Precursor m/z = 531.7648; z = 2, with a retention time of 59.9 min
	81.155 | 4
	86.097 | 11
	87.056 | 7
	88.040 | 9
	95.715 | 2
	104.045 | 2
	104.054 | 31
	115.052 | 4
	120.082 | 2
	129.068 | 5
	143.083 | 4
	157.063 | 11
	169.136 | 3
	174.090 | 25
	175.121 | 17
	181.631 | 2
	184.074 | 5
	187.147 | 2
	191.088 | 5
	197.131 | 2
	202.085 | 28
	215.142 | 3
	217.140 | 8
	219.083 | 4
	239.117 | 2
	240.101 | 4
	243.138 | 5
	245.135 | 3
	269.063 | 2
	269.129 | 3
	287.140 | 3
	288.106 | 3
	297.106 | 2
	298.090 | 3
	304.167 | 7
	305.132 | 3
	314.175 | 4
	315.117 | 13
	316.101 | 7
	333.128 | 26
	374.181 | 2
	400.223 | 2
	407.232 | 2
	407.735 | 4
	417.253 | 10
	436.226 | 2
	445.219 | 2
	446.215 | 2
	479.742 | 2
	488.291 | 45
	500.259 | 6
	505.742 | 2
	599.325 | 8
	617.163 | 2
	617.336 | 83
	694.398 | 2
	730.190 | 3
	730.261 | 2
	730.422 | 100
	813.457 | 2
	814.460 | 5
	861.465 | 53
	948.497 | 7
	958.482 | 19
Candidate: NSMLEAIER, near certain, 99%
Modifications: none
Elemental formula: C43H75N13O16S
Calculated mass: 1061.5175 Da
Precursor mass error: -2.3 ppm
Matched intensity: 81%
Bonds covered: 8 of 8
Precursor neutral mass: 1061.515 Da
Residues the ladder does not order: none
Fragment assignments:
730.42: y6
617.34: y5
861.47: y7
488.29: y4
104.05: Imm-M
202.09: b2
333.13: b3
174.09: a2
175.12: y1
315.12: b3-H2O
86.10: Imm-L/I
417.25: y3
599.33: y5-H2O
217.14: internal-ML-CO
316.10: b3-NH3
87.06: a1
948.50: y8
304.17: y2
243.14: internal-LE
191.09: internal-SM-CO
184.07: b2-H2O
219.08: internal-SM
314.18: internal-LEA
287.14: y2-NH3
305.13: a3
245.14: internal-ML
215.14: internal-LE-CO
445.22: internal-MLEA
400.22: y3-NH3
374.18: internal-MLE
446.22: b4

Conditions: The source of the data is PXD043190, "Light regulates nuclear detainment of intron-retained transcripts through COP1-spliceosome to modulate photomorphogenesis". The sample was obtained from Arabidopsis thaliana. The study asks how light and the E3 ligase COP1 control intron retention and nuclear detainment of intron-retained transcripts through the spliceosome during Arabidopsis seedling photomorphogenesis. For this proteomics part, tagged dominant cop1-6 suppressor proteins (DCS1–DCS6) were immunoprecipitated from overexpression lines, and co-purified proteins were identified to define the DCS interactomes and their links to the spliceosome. Sample details: genotype: DCS2 overexpression (YFP tag); treatment: immunoprecipitation bait DCS2 (YFP tag). The proteins underwent trypsin digestion. Tandem mass spectra were obtained on Orbitrap Fusion by means of HCD fragmentation.